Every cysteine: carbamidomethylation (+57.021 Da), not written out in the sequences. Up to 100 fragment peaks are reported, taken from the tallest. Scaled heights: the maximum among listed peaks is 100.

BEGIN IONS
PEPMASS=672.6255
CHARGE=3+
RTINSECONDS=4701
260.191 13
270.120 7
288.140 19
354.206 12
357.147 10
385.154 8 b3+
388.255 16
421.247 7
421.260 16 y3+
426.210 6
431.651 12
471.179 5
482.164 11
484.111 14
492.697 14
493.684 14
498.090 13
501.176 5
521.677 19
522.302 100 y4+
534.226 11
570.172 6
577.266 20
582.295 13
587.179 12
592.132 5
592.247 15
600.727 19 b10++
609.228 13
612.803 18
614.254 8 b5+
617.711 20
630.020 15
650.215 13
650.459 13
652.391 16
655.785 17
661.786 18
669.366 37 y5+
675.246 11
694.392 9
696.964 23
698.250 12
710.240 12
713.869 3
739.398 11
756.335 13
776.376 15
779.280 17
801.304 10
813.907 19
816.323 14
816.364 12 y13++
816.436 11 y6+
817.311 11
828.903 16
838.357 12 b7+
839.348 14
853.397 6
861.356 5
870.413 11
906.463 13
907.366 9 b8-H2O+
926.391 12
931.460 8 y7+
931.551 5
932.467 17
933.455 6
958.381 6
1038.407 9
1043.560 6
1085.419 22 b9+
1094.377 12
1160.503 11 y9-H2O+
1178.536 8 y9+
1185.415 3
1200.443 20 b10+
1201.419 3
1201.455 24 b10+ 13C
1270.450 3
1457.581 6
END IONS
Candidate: [Gln->pyro-Glu]-QLCTQHSSCDFFTFVR - 0.99
Elemental formula: C88H126N24O27S2 | Calculated mass: 2014.8666 Da | Mass error: -5.9 ppm | Share of listed intensity explained: 30% | Backbone bonds with an ion: 8 of 15 | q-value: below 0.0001 | Measured neutral mass: 2014.855 Da | Residues whose order the peaks leave open: Q1-C3, T4-Q5, H6-S7, S8-C9, F14-R16

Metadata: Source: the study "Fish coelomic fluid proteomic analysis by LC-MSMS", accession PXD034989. Protease for the digest: trypsin. Instrument: timsTOF Pro.